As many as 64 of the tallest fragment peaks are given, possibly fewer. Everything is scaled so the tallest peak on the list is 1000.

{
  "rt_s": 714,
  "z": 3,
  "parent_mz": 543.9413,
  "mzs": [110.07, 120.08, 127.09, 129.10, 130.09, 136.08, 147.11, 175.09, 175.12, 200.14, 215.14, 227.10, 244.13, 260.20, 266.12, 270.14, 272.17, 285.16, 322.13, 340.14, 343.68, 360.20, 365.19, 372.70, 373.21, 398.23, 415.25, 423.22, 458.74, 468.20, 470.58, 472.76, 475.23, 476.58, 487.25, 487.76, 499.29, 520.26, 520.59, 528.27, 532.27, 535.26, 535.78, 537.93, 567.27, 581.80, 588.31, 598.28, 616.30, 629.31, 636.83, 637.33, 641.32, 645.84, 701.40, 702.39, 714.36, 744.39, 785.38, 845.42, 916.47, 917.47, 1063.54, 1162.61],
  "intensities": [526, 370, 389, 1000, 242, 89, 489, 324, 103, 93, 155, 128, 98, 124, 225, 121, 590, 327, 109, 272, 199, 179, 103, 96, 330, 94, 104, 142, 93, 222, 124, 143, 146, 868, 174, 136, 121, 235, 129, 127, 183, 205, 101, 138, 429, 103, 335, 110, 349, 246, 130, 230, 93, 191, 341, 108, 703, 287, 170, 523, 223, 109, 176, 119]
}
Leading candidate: AMHQVFATKENPEK
Conf.: 0.99
Elemental formula: C71H112N20O22S
Calculated mass: 1628.7981 Da
Precursor error: +2.4 ppm
Cleavages seen: 12 of 13
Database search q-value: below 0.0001
Protein match: Uncharacterized protein (Celly_1348, F0RHD4)
Location: 199-212
Order not fixed by the main ion series: P12-E13
What each peak is:
| m/z | ion |
|---|---|
| 129.10 | y1-H2O+ |
| 476.58 | y12+++ |
| 714.36 | y12++ |
| 110.07 | immonium H |
| 845.42 | y7+ |
| 147.11 | y1+ |
| 567.27 | b5+ |
| 120.08 | immonium F |
| 616.30 | y5+ |
| 373.21 | y3+ |
| 175.09 | a2+ |
| 744.39 | y6+ |
| 340.14 | b3+ |
| 629.31 | b11++ |
| 130.09 | y1-NH3+ |
| 520.26 | y13+++ |
| 637.33 | y11-NH3++ |
| 266.12 | internal-HQ |
| 916.47 | y8+ |
| 468.20 | b4+ |
| 645.84 | y11++ |
| 532.27 | y9++ |
| 1063.54 | y9+ |
| 487.25 | y4+ |
| 785.38 | b7+ |
| 423.22 | y7++ |
| 537.93 | precursor-H2O+++ |
| 636.83 | y11-H2O++ |
| 227.10 | internal-PE |
| 1162.61 | y10+ |
| 598.28 | y5-H2O+ |
| 322.13 | b3-H2O+ |
| 365.19 | internal-HQV |
| 581.80 | y10++ |
| 244.13 | y4++ |
| 372.70 | y6++ |
| 458.74 | y8++ |

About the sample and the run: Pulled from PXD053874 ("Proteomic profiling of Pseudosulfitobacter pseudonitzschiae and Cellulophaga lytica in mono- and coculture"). Species in the dataset: Cellulophaga lytica and Pseudosulfitobacter pseudonitzschiae. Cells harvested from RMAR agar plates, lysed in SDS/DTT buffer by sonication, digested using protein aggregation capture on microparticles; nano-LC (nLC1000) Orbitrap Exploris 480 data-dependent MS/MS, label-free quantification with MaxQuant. Conditions of this sample: material: cells from agar colonies; medium: RMAR agar (1.2% agar). Proteolysis was carried out with trypsin. Spectra were acquired by HCD fragmentation; the instrument was Orbitrap Exploris 480.